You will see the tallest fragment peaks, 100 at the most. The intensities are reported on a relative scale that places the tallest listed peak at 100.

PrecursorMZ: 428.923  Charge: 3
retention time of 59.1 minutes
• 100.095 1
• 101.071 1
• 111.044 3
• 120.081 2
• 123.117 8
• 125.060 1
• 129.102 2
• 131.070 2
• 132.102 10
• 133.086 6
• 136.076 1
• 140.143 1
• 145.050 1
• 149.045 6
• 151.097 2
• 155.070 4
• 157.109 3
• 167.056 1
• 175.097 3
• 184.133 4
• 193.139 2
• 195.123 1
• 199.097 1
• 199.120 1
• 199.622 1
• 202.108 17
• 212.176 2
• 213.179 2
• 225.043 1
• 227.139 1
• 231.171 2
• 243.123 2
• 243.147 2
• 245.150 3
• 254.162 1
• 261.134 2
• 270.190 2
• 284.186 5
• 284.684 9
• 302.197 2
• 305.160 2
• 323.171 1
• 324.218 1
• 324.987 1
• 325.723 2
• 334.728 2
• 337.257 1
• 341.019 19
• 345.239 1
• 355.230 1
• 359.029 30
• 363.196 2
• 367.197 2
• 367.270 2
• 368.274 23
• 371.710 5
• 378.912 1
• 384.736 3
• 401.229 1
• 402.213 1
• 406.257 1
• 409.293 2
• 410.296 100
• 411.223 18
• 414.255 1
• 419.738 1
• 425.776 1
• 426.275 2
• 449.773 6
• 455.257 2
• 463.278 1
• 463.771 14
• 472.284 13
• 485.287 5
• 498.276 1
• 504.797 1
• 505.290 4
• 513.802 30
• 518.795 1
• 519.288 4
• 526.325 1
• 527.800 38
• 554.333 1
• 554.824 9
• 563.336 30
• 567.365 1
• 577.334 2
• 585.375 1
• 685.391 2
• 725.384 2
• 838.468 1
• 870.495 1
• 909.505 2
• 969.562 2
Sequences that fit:
#1 RPFNARLAQVL: 0.99
Mods: none; Calculated monoisotopic mass: 1283.7462 Da; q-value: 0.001; Organism: Homo sapiens; Precursor neutral mass: 1283.747 Da
Annotation: 101.071 -> Imm-Q | 120.081 -> Imm-F | 132.102 -> y1 | 231.171 -> y2 | 254.162 -> b2 | 363.196 -> b6-NH3^2 | 371.710 -> b6^2 | 401.229 -> b3 | 419.738 -> b7-NH3^2 | 455.257 -> b8-NH3^2 | 463.771 -> b8^2 | 518.795 -> b9-H2O^2 | 519.288 -> b9-NH3^2 | 526.325 -> y5-NH3 | 527.800 -> b9^2 | 577.334 -> b10^2 | 725.384 -> b6-NH3 | 838.468 -> b7-NH3 | 909.505 -> b8-NH3

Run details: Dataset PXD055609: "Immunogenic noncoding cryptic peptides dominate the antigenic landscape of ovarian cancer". The sample was sourced from Homo sapiens. A protease was not used on the sample before the peptides were measured. The instrument was Orbitrap Eclipse, and the fragmentation method was HCD.